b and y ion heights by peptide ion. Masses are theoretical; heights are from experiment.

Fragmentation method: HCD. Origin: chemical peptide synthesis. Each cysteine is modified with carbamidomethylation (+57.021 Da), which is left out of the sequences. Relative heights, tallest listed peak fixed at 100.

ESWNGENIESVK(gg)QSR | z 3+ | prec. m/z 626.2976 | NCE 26
175.119	10 y1
217.082	14 b2
262.151	18 y2
316.677	22 y4 2+
366.212	14 y5 2+
390.210	37 y3
403.161	2 b3
409.728	37 y6 2+
474.249	18 y7 2+
517.204	3 b4
530.791	14 y8 2+
574.226	1 b5
587.812	30 y9 2+
632.347	57 y4
652.334	14 y10 2+
680.844	100 y11 2+
703.268	2 b6
731.416	17 y5
737.866	78 y12 2+
744.342	2 b12 2+
808.371	2 b13 2+
817.311	7 b7
818.448	66 y6
830.906	33 y13 2+
874.422	6 y14 2+
930.395	4 b8
947.490	58 y7
1060.575	9 y8
1174.617	7 y9
1360.682	2 y11

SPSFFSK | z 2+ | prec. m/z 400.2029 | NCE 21
147.113	3 y1
185.092	24 b2
234.145	5 y2
272.124	2 b3
308.160	2 y5 2+
356.687	100 y6 2+
381.213	7 y3
528.282	7 y4
615.314	44 y5
712.366	7 y6

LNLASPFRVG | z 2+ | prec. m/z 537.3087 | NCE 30
228.134	100 b2
288.169	4 y5 2+
331.209	2 y3
331.685	4 y6 2+
341.218	27 b3
412.255	4 b4
478.277	2 y4
499.287	2 b5
575.330	53 y5
662.362	81 y6
733.399	73 y7
846.483	45 y8
960.526	8 y9

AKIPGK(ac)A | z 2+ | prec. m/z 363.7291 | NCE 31
200.139	100 b2
260.160	42 y2
313.223	92 b3
317.182	20 y3
319.205	4 b6 2+
410.276	7 b4
414.235	98 y4
467.298	4 b5
527.319	15 y5
637.403	6 b6
655.414	7 y6